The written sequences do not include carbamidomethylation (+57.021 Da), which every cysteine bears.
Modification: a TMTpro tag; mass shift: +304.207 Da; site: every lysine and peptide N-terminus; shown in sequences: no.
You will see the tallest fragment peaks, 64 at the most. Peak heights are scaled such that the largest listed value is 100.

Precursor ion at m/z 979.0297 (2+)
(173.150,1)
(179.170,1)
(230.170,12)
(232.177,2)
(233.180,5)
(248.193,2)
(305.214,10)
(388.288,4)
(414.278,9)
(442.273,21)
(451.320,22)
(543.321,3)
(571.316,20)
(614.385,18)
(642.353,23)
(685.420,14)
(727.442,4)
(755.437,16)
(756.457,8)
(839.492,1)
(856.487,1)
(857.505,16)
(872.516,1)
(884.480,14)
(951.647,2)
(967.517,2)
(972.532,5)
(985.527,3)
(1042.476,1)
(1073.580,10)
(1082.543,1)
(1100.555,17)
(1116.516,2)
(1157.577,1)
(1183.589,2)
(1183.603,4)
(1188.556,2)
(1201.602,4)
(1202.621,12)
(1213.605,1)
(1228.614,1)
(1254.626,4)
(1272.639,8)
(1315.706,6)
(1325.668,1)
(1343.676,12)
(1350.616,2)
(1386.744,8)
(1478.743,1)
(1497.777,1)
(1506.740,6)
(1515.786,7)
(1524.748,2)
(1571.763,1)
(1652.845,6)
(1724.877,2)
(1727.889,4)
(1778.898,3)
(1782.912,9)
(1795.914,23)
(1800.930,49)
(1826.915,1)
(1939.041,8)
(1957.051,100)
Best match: HEAIETDTAAYK
Confidence: 0.99
Calculated monoisotopic mass: 1956.0450 Da; Mass error: -0.1 ppm; Intensity explained: 73%; Cleavages seen: 11 of 11; Protein: Spectrin beta chain, erythrocytic-like (LOC103067093, A0A9F2WA83); Protein's organism: Python bivittatus; Stretches of unproven order: none
Peak labels:
mz,ion
305.214,whole tag
414.278,a1
442.273,b1
451.320,y1
543.321,a2
571.316,b2
614.385,y2
642.353,b3
685.420,y3
727.442,a4
755.437,b4
756.457,y4
839.492,y5-H2O
856.487,a5
857.505,y5
884.480,b5
967.517,b6-H2O
972.532,y6
985.527,b6
1073.580,y7
1082.543,b7-H2O
1100.555,b7
1183.589,b8-H2O
1201.602,b8
1202.621,y8
1254.626,b9-H2O
1272.639,b9
1315.706,y9
1325.668,b10-H2O
1343.676,b10
1386.744,y10
1478.743,a11
1497.777,y11-H2O
1506.740,b11
1515.786,y11
1957.051,prec

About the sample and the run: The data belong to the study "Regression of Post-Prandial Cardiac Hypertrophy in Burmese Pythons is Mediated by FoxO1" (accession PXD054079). The sample analysed here came from Python bivittatus. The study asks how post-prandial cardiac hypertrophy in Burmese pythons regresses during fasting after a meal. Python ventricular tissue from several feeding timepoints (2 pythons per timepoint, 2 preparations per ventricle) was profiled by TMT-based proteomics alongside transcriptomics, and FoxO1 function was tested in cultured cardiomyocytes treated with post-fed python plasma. Experimental condition: material: heart ventricle tissue; mixed: pooled feeding timepoints (TMT multiplex). The digestion used trypsin. MS instrument: Q Exactive HF-X. Fragment peaks have been charge-reduced to 1+ wherever their charge could be determined.